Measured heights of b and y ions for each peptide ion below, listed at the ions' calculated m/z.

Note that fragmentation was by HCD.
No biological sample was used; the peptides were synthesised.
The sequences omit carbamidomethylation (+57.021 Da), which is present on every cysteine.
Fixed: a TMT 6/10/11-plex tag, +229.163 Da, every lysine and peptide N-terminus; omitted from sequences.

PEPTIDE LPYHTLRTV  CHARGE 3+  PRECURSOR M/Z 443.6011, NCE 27
110.071 = 71.0 "imm H",
118.086 = 1.0 "y1",
219.134 = 1.0 "y2",
343.254 = 48.0 "b1",
363.716 = 35.0 "y6++",
370.718 = 38.0 "b4++",
375.235 = 5.0 "y3",
421.242 = 16.0 "b5++",
440.307 = 8.0 "b2",
477.784 = 1.0 "b6++",
488.319 = 29.0 "y4",
493.775 = 7.0 "y8++",
589.367 = 100.0 "y5",
603.370 = 96.0 "b3",
606.359 = 1.0 "b8++",
726.426 = 14.0 "y6",
889.489 = 1.0 "y7"

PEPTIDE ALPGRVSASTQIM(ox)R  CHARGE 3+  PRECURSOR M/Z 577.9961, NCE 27
175.119 = 67.0 "y1",
301.207 = 13.0 "b1",
362.737 = 100.0 "b5++",
412.271 = 7.0 "b6++",
414.291 = 45.0 "b2",
435.238 = 7.0 "y3",
455.787 = 10.0 "b7++",
491.306 = 6.0 "b8++",
534.822 = 7.0 "b9++",
585.346 = 21.0 "b10++",
649.375 = 68.0 "b11++",
659.848 = 26.0 "y12++",
664.345 = 12.0 "y5",
705.917 = 57.0 "b12++",
716.390 = 15.0 "y13++",
751.377 = 17.0 "y6",
779.435 = 54.0 "b13++",
822.414 = 12.0 "y7",
909.446 = 10.0 "y8",
1008.514 = 12.0 "y9"

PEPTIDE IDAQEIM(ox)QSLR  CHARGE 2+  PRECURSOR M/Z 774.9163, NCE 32
175.119 = 41.7 "y1",
343.254 = 50.0 "b1",
458.281 = 100.0 "b2",
503.294 = 8.3 "y4",
529.318 = 16.7 "b3",
657.377 = 33.3 "b4",
763.413 = 8.3 "y6",
786.419 = 66.7 "b5",
899.504 = 50.0 "b6",
1046.539 = 8.3 "b7",
1091.551 = 25.0 "y9",
1206.578 = 16.7 "y10"

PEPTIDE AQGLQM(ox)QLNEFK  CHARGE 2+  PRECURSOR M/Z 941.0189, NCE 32
301.207 = 76.0 "b1",
376.276 = 100.0 "y1",
429.266 = 79.0 "b2",
486.287 = 46.0 "b3",
523.344 = 95.0 "y2",
599.371 = 77.0 "b4",
652.387 = 40.0 "y3",
727.430 = 88.0 "b5",
766.430 = 74.0 "y4",
790.919 = 5.0 "y11++",
874.465 = 24.0 "b6",
879.514 = 50.0 "y5",
1002.524 = 19.0 "b7",
1007.572 = 39.0 "y6",
1115.608 = 15.0 "b8",
1154.608 = 13.0 "y7",
1229.651 = 10.0 "b9",
1282.666 = 11.0 "y8",
1358.694 = 16.0 "b10",
1395.750 = 3.0 "y9",
1452.772 = 11.0 "y10",
1505.762 = 10.0 "b11",
1580.830 = 7.0 "y11"

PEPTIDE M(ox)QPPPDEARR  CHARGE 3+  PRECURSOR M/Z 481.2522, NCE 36
175.119 = 67.0 "y1",
201.632 = 43.0 "y3++",
266.154 = 100.0 "y4++",
372.193 = 8.0 "y6++",
377.206 = 18.0 "b1",
402.257 = 6.0 "y3",
420.720 = 22.0 "y7++",
469.246 = 38.0 "y8++",
505.264 = 78.0 "b2",
531.300 = 15.0 "y4",
533.275 = 4.0 "y9++",
602.317 = 13.0 "b3",
646.327 = 11.0 "y5",
743.379 = 38.0 "y6",
840.432 = 16.0 "y7",
911.449 = 4.0 "b6",
937.485 = 7.0 "y8"

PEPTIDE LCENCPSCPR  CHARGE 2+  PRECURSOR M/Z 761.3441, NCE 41
175.119 = 32.9 "y1",
272.172 = 62.8 "y2",
343.254 = 70.0 "b1",
503.285 = 38.6 "b2",
616.287 = 60.0 "y5",
632.328 = 35.7 "b3",
746.370 = 97.1 "b4",
776.318 = 28.6 "y6",
890.361 = 67.1 "y7",
906.401 = 100.0 "b5",
1179.434 = 84.3 "y9"

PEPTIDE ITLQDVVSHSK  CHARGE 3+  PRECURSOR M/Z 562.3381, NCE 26
300.687 = 50.0 "y3++",
344.203 = 75.0 "y4++",
376.276 = 25.0 "y1",
393.737 = 50.0 "y5++",
443.271 = 75.0 "y6++",
463.308 = 100.0 "y2",
600.367 = 50.0 "y3",
655.369 = 25.0 "b10++",
687.399 = 75.0 "y4",
800.472 = 100.0 "b5",
899.540 = 50.0 "b6",
998.608 = 50.0 "b7",
1085.640 = 25.0 "b8"